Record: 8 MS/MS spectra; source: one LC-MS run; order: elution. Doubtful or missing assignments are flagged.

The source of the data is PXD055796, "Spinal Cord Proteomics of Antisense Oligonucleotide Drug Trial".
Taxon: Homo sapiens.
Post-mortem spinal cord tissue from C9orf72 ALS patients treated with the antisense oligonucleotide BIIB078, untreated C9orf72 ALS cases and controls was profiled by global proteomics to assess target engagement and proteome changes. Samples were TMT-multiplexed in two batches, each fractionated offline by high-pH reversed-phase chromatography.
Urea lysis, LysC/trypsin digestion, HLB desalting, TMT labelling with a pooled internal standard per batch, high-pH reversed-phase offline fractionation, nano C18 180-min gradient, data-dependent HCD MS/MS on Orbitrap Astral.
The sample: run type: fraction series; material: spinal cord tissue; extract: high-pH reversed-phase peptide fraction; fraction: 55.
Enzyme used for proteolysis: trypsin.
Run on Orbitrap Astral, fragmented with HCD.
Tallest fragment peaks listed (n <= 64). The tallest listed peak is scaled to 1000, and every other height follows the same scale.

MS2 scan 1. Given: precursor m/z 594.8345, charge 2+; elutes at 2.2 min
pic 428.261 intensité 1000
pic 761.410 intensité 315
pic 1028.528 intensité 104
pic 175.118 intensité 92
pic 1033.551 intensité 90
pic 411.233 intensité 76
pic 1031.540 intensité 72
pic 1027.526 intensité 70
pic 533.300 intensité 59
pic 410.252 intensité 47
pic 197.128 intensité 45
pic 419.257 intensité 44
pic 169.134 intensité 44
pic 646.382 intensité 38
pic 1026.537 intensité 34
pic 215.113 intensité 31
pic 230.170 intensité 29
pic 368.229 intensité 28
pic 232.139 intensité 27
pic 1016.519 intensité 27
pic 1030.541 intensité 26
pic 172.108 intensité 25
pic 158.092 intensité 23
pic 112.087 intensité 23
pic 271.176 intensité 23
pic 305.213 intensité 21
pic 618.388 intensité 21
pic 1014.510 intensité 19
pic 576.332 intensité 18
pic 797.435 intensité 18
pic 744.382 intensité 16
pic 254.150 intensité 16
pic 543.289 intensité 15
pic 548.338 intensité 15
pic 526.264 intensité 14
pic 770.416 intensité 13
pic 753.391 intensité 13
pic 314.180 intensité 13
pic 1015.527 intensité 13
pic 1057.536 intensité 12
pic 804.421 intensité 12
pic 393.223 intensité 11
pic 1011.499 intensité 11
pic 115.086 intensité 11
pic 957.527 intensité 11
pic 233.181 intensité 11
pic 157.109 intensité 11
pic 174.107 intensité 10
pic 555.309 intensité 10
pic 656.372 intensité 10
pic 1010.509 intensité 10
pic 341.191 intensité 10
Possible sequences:
1) (+304.21)-NNIDPVGR: secure, 99%
Elemental formula: C44[13C]7H86N14[15N]2O16
Error: -3.3 ppm
Termini: one end was not made by the enzyme
Fragment ions: 112.09 is imm(R-NH3) | 157.11 is y1-H2O | 158.09 is y1-NH3 | 169.13 is internal-PV-CO | 175.12 is y1 | 197.13 is internal-PV | 215.11 is y2-NH3 | 232.14 is y2 | 254.15 is internal-PVG | 305.21 is cleaved tag | 314.18 is y3-NH3 | 410.25 is y4-H2O | 411.23 is y4-NH3 | 419.26 is b1 | 428.26 is y4 | 526.26 is y5-NH3 | 533.30 is b2 | 543.29 is y5 | 618.39 is a3 | 646.38 is b3 | 656.37 is y6 | 744.38 is b4-NH3 | 753.39 is y7-NH3 | 761.41 is b4 | 770.42 is y7 | 957.53 is b6

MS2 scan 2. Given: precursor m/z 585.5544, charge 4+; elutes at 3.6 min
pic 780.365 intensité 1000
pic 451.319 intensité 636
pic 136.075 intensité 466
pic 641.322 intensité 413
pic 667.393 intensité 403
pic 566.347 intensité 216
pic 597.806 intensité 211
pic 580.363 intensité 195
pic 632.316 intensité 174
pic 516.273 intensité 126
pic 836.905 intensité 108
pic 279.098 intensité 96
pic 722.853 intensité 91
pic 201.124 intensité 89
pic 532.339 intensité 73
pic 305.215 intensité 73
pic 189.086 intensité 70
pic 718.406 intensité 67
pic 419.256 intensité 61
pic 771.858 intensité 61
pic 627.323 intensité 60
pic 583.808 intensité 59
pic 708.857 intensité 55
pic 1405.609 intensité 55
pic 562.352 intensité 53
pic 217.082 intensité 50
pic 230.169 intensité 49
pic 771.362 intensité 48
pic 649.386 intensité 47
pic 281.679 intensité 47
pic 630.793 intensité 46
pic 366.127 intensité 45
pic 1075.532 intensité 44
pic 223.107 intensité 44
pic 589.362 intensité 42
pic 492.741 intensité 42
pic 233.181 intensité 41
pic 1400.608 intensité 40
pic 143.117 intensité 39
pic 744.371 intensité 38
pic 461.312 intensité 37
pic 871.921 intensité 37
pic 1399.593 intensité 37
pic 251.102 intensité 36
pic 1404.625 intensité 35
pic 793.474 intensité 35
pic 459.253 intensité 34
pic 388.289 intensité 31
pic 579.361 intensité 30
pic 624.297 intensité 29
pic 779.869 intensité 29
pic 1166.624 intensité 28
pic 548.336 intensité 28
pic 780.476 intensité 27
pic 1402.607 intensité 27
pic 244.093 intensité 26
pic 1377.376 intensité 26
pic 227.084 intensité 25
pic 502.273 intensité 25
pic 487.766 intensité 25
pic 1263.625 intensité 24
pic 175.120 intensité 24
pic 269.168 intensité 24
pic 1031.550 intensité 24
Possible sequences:
1) (+304.21)-RTPEEGGYSYDISEK(+304.21): secure, 99%
Elemental formula: C90[13C]14H161N21[15N]4O35
Error: -2.3 ppm
Termini: one end was not made by the enzyme
Fragment ions: 136.08 is imm(Y) | 189.09 is internal-SE-CO | 201.12 is internal-IS | 217.08 is internal-SE | 223.11 is internal-YS-CO | 244.09 is internal-EGG | 251.10 is internal-YS | 279.10 is internal-YD | 281.68 is y2-H2O^2 | 305.22 is cleaved tag | 366.13 is internal-SYD | 451.32 is y1 | 459.25 is b5^2 | 461.31 is b1 | 487.77 is b6^2 | 516.27 is b7^2 | 562.35 is y2-H2O | 580.36 is y2 | 597.81 is b8^2 | 632.32 is b9-H2O^2 | 641.32 is b9^2 | 649.39 is y3-H2O | 667.39 is y3 | 722.85 is b10^2 | 771.36 is b11-H2O^2 | 771.86 is b11-NH3^2 | 780.37 is b11^2 | 780.48 is y4 | 836.91 is b12^2 | 871.92 is b13-NH3^2 | 1031.55 is b7 | 1263.63 is b9-H2O

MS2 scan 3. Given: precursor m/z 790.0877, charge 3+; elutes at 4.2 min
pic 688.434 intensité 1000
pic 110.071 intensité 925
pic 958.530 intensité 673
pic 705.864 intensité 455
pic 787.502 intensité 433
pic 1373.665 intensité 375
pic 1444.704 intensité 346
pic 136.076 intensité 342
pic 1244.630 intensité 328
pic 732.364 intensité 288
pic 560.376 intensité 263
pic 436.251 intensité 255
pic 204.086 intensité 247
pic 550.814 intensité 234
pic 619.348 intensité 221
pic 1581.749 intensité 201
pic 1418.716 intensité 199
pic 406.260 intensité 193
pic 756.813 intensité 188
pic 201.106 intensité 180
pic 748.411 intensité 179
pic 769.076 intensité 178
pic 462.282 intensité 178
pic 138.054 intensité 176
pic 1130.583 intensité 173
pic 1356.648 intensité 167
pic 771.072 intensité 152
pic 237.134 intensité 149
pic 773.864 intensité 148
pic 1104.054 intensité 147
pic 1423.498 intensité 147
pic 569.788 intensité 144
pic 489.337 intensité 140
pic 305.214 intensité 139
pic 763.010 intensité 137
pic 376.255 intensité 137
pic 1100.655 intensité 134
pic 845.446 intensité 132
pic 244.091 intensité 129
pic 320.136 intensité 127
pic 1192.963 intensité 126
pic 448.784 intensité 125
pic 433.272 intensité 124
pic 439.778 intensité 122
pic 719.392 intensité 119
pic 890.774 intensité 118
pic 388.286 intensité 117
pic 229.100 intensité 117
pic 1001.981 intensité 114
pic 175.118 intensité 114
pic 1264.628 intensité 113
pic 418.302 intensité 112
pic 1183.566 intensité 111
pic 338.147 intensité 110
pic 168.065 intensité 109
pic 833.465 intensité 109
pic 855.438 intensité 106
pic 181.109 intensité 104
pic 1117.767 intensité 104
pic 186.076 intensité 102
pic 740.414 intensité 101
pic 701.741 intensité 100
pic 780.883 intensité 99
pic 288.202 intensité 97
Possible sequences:
1) (+304.21)-AIAQVHAENGDIIAQEQTR: secure, 99%
Elemental formula: C94[13C]7H167N29[15N]2O34
Error: -2.3 ppm
Termini: one end was not made by the enzyme
Fragment ions: 110.07 is imm(H) | 175.12 is y1 | 237.13 is internal-VH | 244.09 is internal-EN | 305.21 is cleaved tag | 320.14 is internal-HAE-H2O | 338.15 is internal-HAE | 376.26 is b1 | 489.34 is b2 | 560.38 is b3 | 688.43 is b4 | 705.86 is b11^2 | 732.36 is y6 | 787.50 is b5 | 845.45 is y7 | 958.53 is y8 | 1130.58 is y10 | 1244.63 is y11 | 1356.65 is y12-NH3 | 1373.67 is y12 | 1444.70 is y13 | 1581.75 is y14

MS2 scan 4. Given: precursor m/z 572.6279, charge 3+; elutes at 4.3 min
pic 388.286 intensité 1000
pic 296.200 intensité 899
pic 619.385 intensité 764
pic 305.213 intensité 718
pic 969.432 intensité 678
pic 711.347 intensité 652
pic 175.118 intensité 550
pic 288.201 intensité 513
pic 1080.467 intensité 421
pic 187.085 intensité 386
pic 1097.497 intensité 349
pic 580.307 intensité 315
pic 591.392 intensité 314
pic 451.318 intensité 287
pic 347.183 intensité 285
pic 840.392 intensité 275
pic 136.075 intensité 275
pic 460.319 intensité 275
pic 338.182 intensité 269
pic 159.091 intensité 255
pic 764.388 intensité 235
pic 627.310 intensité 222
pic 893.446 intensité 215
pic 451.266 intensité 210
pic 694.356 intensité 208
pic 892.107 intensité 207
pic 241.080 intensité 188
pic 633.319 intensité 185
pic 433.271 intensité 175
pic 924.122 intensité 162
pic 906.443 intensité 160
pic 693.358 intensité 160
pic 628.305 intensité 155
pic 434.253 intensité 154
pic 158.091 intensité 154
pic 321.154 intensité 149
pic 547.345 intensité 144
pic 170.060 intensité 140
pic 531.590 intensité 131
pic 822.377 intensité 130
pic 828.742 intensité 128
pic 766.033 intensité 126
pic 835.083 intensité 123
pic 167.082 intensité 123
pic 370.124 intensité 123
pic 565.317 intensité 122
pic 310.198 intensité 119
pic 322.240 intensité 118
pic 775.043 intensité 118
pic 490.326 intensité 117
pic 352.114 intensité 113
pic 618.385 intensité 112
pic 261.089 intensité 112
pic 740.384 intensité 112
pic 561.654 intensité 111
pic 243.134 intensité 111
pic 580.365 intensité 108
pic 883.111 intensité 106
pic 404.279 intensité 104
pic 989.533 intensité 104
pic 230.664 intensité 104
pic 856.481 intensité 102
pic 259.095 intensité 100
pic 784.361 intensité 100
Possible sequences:
1) K(+304.21)WQEEMELYR: probable, 85%
2) (+304.21)-KWQEEMELYR: outside chance, 10%
The fragments leave the site open.
Elemental formula: C71[13C]7H119N17[15N]2O22S
Error: -3.2 ppm
Fragment ions for the leading candidate: 136.08 is imm(Y) | 158.09 is y1-NH3 | 159.09 is imm(W) | 175.12 is y1 | 305.21 is cleaved tag | 310.20 is b2^2 | 321.15 is y2-NH3 | 338.18 is y2 | 451.27 is y3 | 580.31 is y4 | 591.39 is a2 | 619.39 is b2 | 711.35 is y5 | 822.38 is y6-H2O | 840.39 is y6 | 969.43 is y7 | 1080.47 is y8-NH3 | 1097.50 is y8

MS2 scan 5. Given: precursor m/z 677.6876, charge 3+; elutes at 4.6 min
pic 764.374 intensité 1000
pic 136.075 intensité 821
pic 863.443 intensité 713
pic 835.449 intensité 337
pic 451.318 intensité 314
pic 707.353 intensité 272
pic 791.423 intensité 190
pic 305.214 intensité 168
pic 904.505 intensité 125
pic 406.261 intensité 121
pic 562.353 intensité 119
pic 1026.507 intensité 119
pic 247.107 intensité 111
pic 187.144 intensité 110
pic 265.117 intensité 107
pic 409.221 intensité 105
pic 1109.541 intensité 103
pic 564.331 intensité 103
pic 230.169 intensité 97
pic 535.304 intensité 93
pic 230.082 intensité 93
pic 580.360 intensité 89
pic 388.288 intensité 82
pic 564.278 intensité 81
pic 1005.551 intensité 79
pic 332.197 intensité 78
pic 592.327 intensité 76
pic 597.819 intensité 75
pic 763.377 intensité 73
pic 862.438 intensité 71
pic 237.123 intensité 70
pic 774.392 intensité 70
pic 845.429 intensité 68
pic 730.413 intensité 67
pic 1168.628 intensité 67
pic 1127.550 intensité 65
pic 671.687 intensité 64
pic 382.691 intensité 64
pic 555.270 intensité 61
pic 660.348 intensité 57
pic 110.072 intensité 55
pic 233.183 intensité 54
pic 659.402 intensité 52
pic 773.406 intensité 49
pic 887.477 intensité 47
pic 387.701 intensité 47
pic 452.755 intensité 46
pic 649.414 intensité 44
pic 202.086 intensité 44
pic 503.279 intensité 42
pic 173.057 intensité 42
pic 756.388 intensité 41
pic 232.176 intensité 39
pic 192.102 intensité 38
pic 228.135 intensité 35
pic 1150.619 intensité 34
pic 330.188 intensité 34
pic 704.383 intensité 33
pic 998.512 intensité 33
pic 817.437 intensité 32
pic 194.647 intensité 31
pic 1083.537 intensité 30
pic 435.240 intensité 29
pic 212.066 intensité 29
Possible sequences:
1) (+304.21)-TEGDGVYTLNN(-17.03)EK(+304.21): favoured, 65%
2) (+304.21)-TEGDGVYTLN(-17.03)NEK(+304.21): outside chance, 10%
3) none of these: outside chance, 25%
The fragments leave the site open.
Fragment ions for the leading candidate: 136.08 is imm(Y) | 173.06 is internal-GD | 212.07 is internal-NN(-17.03) | 228.14 is internal-LN | 237.12 is internal-YT-CO | 247.11 is internal-YT-H2O | 265.12 is internal-YT | 305.21 is cleaved tag | 330.19 is y3-H2O^2 | 387.70 is y4-NH3^2 | 406.26 is b1 | 451.32 is y1 | 452.76 is y5^2 | 503.28 is y6^2 | 535.30 is b2 | 562.35 is y2-H2O | 564.33 is a3 | 580.36 is y2 | 592.33 is b3 | 660.35 is y3-NH3 | 671.69 is prec-H2O^3 | 707.35 is b4 | 764.37 is b5 | 773.41 is y4-H2O | 774.39 is y4-NH3 | 791.42 is y4 | 835.45 is a6 | 845.43 is b6-H2O | 863.44 is b6 | 887.48 is y5-NH3 | 904.51 is y5 | 998.51 is a7 | 1005.55 is y6 | 1026.51 is b7 | 1109.54 is b8-H2O | 1127.55 is b8 | 1150.62 is y7-H2O | 1168.63 is y7

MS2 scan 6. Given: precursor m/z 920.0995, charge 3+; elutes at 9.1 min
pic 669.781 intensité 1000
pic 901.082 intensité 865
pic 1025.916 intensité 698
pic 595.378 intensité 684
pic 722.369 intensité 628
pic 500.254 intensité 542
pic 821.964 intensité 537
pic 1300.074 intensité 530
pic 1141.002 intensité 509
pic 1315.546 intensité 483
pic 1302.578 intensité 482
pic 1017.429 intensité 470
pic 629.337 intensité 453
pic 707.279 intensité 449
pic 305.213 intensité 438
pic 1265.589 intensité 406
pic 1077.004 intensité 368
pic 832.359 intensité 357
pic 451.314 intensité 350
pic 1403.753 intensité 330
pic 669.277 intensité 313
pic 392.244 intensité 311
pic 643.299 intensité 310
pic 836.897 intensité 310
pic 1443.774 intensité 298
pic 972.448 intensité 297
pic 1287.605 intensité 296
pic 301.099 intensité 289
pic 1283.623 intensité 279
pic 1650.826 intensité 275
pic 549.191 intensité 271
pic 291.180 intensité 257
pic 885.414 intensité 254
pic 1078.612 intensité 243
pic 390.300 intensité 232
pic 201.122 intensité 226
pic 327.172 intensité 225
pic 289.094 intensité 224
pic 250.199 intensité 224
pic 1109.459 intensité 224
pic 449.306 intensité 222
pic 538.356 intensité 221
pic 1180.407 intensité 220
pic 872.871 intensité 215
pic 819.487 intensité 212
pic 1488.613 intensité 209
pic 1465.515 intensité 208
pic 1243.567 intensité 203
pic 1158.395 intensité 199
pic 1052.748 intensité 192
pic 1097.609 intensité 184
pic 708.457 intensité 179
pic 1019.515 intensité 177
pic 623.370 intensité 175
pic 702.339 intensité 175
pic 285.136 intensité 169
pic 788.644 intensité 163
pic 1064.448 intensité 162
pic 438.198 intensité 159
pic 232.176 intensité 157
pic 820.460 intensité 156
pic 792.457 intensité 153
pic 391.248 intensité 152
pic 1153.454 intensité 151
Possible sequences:
1) (+304.21)-STNC(+57.02)FGDNDPIDVC(+57.02)EIGSK(+304.21), carrying a sodium ion in place of a proton (+21.982 Da) at an undetermined site: uncertain, 40%
2) none of these: uncertain, 60%
Fragment ions: 305.21 is cleaved tag | 392.24 is b1 | 451.31 is y1 | 538.36 is y2 | 595.38 is y3 | 708.46 is y4 | 722.37 is y10^2 | 836.90 is y12^2 | 885.41 is y13-H2O^2 | 1019.52 is y6 | 1315.55 is b9

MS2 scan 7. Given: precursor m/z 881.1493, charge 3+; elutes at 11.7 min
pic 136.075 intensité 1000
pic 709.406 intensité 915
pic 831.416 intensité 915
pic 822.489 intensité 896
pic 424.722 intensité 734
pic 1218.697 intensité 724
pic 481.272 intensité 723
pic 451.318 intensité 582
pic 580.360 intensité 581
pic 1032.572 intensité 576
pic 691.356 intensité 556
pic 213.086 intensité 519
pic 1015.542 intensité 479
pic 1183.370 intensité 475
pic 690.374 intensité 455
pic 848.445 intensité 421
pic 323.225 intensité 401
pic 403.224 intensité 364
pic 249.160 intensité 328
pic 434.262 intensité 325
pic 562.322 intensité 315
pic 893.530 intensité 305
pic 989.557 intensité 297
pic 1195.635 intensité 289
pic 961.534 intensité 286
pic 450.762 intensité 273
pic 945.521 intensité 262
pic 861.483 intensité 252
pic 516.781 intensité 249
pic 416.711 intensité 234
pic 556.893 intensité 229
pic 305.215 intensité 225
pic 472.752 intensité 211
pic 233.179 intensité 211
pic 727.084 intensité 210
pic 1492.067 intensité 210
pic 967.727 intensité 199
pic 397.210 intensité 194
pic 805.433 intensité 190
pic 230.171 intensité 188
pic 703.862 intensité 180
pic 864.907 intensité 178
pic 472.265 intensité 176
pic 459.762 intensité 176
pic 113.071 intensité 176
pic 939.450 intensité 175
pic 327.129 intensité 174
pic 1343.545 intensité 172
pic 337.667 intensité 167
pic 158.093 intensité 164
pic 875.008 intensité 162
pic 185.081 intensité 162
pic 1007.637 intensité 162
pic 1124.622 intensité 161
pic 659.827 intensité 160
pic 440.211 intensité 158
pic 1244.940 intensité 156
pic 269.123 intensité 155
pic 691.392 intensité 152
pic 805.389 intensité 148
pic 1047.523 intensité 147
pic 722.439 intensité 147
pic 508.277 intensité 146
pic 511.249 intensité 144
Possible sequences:
1) (+304.21)-EQ(+0.98)ERLAYINPDLALEEK(+304.21) picked at isotope +1: probable, 90%
Elemental formula: C105[13C]14H192N24[15N]4O38
Fragment ions: 136.08 is imm(Y) | 213.09 is internal-PD | 305.22 is cleaved tag | 327.13 is internal-NPD | 397.21 is internal-PDLA | 424.72 is b4^2 | 434.26 is b1 | 451.32 is y1 | 472.27 is b5-H2O^2 | 472.75 is b5-NH3^2 | 481.27 is b5^2 | 508.28 is b6-NH3^2 | 516.78 is b6^2 | 580.36 is y2 | 691.39 is y3-H2O | 709.41 is y3 | 822.49 is y4 | 831.42 is b4-NH3 | 848.45 is b4 | 893.53 is y5 | 961.53 is b5 | 1015.54 is b6-NH3 | 1032.57 is b6 | 1195.64 is b7 | 1218.70 is y8

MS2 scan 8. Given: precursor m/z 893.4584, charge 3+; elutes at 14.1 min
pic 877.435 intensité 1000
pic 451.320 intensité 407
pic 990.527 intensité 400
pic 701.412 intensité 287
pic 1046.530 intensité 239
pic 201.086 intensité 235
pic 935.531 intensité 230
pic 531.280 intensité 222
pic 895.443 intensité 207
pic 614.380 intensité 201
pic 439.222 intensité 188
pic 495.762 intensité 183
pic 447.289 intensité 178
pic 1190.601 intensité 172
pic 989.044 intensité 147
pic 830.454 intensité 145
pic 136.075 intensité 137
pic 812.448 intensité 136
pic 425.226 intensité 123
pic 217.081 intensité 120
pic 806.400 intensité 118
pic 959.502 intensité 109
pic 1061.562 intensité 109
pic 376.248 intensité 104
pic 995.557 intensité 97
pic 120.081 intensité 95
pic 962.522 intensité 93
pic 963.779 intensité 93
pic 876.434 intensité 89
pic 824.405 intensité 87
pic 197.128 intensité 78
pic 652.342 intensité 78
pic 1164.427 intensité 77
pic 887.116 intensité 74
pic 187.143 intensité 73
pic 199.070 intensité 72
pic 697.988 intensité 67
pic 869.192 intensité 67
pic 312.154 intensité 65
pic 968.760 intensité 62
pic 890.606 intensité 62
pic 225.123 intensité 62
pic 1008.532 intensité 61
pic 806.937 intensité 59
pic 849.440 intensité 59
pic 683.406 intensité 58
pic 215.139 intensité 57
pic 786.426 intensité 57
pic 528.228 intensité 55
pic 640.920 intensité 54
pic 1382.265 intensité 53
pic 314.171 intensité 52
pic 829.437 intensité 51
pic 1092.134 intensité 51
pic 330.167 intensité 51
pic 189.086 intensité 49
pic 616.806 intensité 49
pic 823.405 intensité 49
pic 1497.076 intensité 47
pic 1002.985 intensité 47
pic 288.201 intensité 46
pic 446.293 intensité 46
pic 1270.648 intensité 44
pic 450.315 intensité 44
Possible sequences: unknown